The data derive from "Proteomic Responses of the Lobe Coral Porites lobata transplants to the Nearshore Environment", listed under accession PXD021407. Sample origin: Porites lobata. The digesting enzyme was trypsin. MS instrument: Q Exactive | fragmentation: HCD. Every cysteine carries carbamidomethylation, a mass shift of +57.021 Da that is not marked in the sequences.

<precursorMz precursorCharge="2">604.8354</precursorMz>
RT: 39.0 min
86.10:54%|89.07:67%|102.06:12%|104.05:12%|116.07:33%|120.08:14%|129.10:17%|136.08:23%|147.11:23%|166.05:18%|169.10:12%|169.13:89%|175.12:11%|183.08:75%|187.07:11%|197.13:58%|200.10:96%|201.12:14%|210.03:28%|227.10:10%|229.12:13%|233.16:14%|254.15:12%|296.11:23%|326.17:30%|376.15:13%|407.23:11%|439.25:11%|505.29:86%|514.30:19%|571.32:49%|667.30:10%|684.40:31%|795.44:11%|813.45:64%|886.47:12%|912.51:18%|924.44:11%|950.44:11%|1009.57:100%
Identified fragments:
86.10,imm. L/I
102.06,imm. E
129.10,y(1)-H2O
147.11,y(1)
169.13,int PV-CO
183.08,b(2)-NH3
197.13,int PV
200.10,b(2)
201.12,int VE-CO
229.12,int VE
326.17,int PVE
407.23,y(8)++
439.25,int PVEL
505.29,y(10)++
514.30,y(5)
571.32,y(6)
684.40,y(7)
795.44,y(8)-H2O
813.45,y(8)
912.51,y(9)
1009.57,y(10)
Peptide call: AQPVELGPNGVK
Reliability: 0.99
Molecular formula: C53H89N15O17
Monoisotopic mass: 1207.6561 Da
Mass error: +0.1 ppm
Share of listed intensity explained: 72%
Backbone bonds with an ion: 7 of 11
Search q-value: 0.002
Protein match: Malate dehydrogenase (PLOB_00047533, A0ABN8PVY9)
Protein positions: 291-302
Measured neutral mass: 1207.656 Da
Cleavage: one end was not made by the enzyme